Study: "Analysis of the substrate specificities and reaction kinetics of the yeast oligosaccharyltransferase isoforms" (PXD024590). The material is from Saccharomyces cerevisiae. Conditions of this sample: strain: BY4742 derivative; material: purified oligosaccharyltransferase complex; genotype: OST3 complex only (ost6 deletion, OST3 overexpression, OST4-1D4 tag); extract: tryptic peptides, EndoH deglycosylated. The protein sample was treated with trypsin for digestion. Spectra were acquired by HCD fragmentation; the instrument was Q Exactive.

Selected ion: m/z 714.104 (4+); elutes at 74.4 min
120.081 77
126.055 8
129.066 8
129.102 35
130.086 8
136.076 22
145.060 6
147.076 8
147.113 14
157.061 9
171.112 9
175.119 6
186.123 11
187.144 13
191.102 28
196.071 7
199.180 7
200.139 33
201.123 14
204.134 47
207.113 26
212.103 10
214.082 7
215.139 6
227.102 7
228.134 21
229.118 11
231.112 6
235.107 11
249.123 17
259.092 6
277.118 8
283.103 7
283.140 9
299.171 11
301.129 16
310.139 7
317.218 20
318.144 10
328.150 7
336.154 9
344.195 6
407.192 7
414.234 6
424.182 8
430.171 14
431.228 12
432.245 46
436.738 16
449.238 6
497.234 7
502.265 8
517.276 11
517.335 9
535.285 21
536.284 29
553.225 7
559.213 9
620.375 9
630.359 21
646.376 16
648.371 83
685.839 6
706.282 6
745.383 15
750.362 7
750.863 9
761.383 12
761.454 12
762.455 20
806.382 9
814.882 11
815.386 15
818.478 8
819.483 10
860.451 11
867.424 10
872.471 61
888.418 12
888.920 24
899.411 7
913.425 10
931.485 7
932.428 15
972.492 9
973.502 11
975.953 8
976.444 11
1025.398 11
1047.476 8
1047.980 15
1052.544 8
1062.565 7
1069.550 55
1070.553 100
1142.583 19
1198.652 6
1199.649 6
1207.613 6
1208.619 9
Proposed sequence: KASFTLIGSSSFEEYHPPNDESLLGK
Match probability: 90%
Elemental formula: C128H193N31O43; Theoretical neutral mass: 2852.3869 Da; Bond coverage: 12 of 25; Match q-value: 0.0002; Species: Saccharomyces cerevisiae; Order taken from the database: K1-A2, S3-T5, S9-H16, P18-D20, S22-L23
Labelled peaks: imm F = 120.081, y1-H2O = 129.102, y1-NH3 = 130.086, imm Y = 136.076, y1 = 147.113, y2-H2O = 186.123, b2 = 200.139, y2 = 204.134, y3 = 317.218, int SFT-H2O = 318.144, int SFT = 336.154, int ASFT = 407.192, int PPND = 424.182, int EYH = 430.171, int SFTL = 449.238, b5-H2O = 517.276, y5 = 517.335, b5 = 535.285, int PPNDE = 553.225, int EEYH = 559.213, a6 = 620.375, b6-H2O = 630.359, y6 = 646.376, b6 = 648.371, b7 = 761.454, b15-H2O 2+ = 815.386, b8 = 818.478, y9 = 972.492, y9 isotope = 973.502, y10 = 1069.550, b12-H2O = 1208.619